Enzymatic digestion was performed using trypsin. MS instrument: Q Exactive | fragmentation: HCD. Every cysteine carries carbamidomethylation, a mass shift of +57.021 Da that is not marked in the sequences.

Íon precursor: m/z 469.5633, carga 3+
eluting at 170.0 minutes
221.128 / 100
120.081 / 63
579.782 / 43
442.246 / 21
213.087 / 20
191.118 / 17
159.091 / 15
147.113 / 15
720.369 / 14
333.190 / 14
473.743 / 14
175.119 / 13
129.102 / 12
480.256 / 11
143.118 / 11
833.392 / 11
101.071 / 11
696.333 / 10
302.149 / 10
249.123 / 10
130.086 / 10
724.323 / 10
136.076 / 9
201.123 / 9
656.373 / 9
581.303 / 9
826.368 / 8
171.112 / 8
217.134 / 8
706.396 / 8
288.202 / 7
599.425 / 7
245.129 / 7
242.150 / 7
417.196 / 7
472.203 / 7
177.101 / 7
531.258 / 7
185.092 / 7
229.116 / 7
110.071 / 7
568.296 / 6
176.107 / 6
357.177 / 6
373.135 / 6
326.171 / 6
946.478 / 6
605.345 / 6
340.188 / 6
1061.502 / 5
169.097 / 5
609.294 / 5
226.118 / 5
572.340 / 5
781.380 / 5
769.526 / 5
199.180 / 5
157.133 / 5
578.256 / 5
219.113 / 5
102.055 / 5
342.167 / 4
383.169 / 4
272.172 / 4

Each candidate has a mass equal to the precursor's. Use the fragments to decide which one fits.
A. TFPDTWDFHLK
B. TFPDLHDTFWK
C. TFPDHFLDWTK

Choose B, TFPDLHDTFWK.

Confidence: 99%
Ions assigned:
147.113,y1
333.190,y2
480.256,y3
581.303,y4
696.333,y5
833.392,y6
417.196,y6++
946.478,y7
473.743,y7++
1061.502,y8
531.258,y8++
579.782,y9++
249.123,b2
826.368,b7
129.102,y1-H2O
130.086,y1-NH3
221.128,a2
185.092,PD-CO internal
201.123,DL-CO internal
213.087,PD internal
217.134,FP-CO internal
229.116,DL internal
245.129,FP internal
326.171,PDL internal
578.256,PDLHD internal
110.071,immonium H
120.081,immonium F
159.091,immonium W